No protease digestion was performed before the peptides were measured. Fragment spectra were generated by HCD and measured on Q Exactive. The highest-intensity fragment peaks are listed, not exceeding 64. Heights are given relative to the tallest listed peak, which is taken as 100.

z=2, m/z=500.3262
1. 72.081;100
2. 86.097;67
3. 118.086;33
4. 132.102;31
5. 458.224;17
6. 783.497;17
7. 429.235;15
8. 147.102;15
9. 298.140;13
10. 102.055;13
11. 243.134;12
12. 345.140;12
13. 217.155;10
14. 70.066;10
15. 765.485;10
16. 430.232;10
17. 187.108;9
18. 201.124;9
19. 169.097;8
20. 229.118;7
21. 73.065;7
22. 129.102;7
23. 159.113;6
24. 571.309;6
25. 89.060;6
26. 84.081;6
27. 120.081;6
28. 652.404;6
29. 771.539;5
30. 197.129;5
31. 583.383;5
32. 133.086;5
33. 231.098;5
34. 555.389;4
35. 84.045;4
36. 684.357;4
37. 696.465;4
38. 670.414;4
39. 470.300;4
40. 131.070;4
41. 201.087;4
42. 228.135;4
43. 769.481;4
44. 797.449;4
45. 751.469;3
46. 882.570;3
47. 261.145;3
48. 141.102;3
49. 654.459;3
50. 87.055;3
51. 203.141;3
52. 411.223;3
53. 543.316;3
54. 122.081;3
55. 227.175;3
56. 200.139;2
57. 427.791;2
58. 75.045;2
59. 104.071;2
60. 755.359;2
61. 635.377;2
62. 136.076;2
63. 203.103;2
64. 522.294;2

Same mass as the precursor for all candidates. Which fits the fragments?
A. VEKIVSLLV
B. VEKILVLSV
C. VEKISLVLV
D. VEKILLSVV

Choice D, VEKILLSVV. Ion types: b and y; matched: 6 for A, 6 for B, 7 for C and 9 for D.

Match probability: 99%
Peak labels: 72.081 = immonium V; 84.045 = immonium E-H2O; 84.081 = immonium K-NH3; 86.097 = immonium L/I; 102.055 = immonium E; 118.086 = y1; 159.113 = internal-SV-CO; 169.097 = internal-SV-H2O; 187.108 = internal-SV; 201.124 = a2; 217.155 = y2; 227.175 = internal-IL; 229.118 = b2; 470.300 = b4; 555.389 = a5; 583.383 = b5; 696.465 = b6; 765.485 = b7-H2O; 771.539 = y7; 783.497 = b7; 882.570 = b8
Probable co-eluting peptide: TENIIPAEI, charge 2, m/z 500.27; its peaks: 132.102 = y1; 231.098 = b2; 261.145 = y2; 345.140 = b3; 429.235 = y4; 458.224 = b4; 571.309 = b5